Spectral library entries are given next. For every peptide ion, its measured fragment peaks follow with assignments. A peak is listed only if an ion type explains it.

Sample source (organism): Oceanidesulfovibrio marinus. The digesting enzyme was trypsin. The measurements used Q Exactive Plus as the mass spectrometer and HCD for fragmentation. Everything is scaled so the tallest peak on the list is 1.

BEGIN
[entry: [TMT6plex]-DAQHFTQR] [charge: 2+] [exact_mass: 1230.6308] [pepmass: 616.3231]
[110.071:0.29] immonium H
[158.092:0.20] y1-NH3
[175.119:1.00] y1
[230.170:0.45] intact tag
[303.176:0.16] y2
[345.198:0.43] b1
[404.225:0.18] y3
[416.236:0.17] b2
[456.731:0.13] b6-NH3 2+
[544.294:0.22] b3
[607.316:0.70] parent-H2O 2+
[653.357:0.17] a4
[681.351:0.27] b4
[828.423:0.25] b5
[887.453:0.46] y7
END
Conf.: very high

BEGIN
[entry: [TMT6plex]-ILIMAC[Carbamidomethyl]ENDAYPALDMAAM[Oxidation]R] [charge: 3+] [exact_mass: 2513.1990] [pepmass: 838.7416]
[102.055:0.13] immonium E
[104.053:0.09] immonium M
[133.043:0.21] immonium C(cam)
[136.076:0.66] immonium Y
[141.102:0.19] int(PA-CO)
[169.097:0.34] int(PA)
[175.119:0.14] y1
[230.077:0.15] int(ND)
[230.170:0.20] intact tag
[232.075:0.10] int(AC[Carbamidomethyl])
[282.181:0.08] int(PAL)
[290.080:0.16] int(C[Carbamidomethyl]E)
[301.114:0.10] int(NDA)
[315.258:0.07] a1
[341.109:0.12] int(END-H2O)
[343.254:0.25] b1
[359.120:0.12] int(END)
[397.208:0.15] int(PALD)
[456.338:0.27] b2
[496.238:0.34] y9 2+
[519.150:0.23] int(C[Carbamidomethyl]END)
[531.270:0.17] y5-CH4SO
[569.422:0.68] b3
[577.771:0.08] y10 2+
[595.269:0.16] y5
[646.299:0.11] y6-CH4SO
[700.463:0.73] b4
[710.296:0.17] y6
[759.382:0.13] y7-CH4SO
[771.500:0.87] b5
[823.375:0.16] y7
[830.418:0.10] y8-CH4SO
[927.472:1.00] y9-CH4SO
[931.531:0.30] b6
[991.470:0.86] y9
[1060.574:0.14] b7
[1090.534:0.13] y10-CH4SO
[1154.535:0.12] y10
[1289.643:0.15] b9
[1360.679:0.18] b10
[1523.746:0.08] b11
END
Conf.: high
Next best: [TMT6plex]-ILIMAC[Carbamidomethyl]ENDAYPALDM[Oxidation]AAMR [very low]

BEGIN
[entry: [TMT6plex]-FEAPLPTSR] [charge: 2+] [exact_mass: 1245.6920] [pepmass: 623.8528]
[120.081:0.12] immonium F
[158.092:0.07] y1-NH3
[175.119:0.40] y1
[230.170:1.00] intact tag
[245.124:0.07] y2-NH3
[349.243:0.12] a1
[377.238:0.29] b1
[443.224:0.20] y4-NH3
[460.251:0.09] y4
[506.281:0.26] b2
[577.317:0.23] b3
[614.846:0.17] parent-H2O 2+
[670.388:0.15] y6
[741.420:0.20] y7
[759.460:0.08] a5
[787.455:0.33] b5
[870.462:0.11] y8
END
Conf.: very high

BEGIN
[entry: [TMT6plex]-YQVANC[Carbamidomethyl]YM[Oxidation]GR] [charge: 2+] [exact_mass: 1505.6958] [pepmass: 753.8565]
[136.076:0.02] immonium Y
[158.092:0.01] y1-NH3
[175.119:0.05] y1
[230.170:0.08] intact tag
[232.140:0.01] y2
[365.238:0.02] a1
[393.233:0.05] b1
[521.292:0.04] b2
[592.366:0.01] a3
[620.359:0.03] b3
[691.398:0.02] b4
[721.856:1.00] parent-CH4SO 2+
[744.846:0.01] parent-H2O 2+
[745.345:0.01] parent-NH3 2+
[805.441:0.01] b5
[823.351:0.02] y7-CH4SO
[922.419:0.01] y8-CH4SO
[965.469:0.02] b6
[1050.477:0.02] y9-CH4SO
[1100.539:0.04] a7
[1128.532:0.01] b7
END
Conf.: very high

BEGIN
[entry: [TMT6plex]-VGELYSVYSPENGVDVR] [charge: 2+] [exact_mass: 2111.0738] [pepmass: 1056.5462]
[158.092:0.02] y1-NH3
[175.119:0.13] y1
[230.170:0.14] intact tag
[257.160:0.03] y2-NH3
[274.187:1.00] y2
[301.243:0.07] a1
[329.238:0.13] b1
[372.186:0.02] y3-NH3
[386.259:0.03] b2
[389.213:0.02] y3
[487.307:0.02] a3
[515.302:0.16] b3
[545.304:0.02] y5
[600.391:0.02] a4
[612.260:0.02] int(PENGVD)
[628.385:0.11] b4
[642.318:0.01] y6-NH3
[659.346:0.07] y6
[763.453:0.02] a5
[791.448:0.09] b5
[850.486:0.01] a6
[860.475:0.01] b6-H2O
[878.481:0.08] b6
[885.440:0.06] y8
[959.539:0.03] b7-H2O
[972.474:0.06] y9
[977.549:0.07] b7
[1047.537:0.05] parent-H2O 2+
[1048.037:0.08] parent-NH3 2+
[1135.536:0.07] y10
[1140.612:0.08] b8
[1209.629:0.01] b9-H2O
[1227.644:0.08] b9
[1234.605:0.03] y11
[1321.635:0.06] y12
[1453.740:0.02] b11
[1484.696:0.05] y13
[1567.769:0.01] b12
[1597.782:0.03] y14
[1783.848:0.04] y16
[1838.899:0.12] b15
[1937.964:0.01] b16
END
Conf.: very high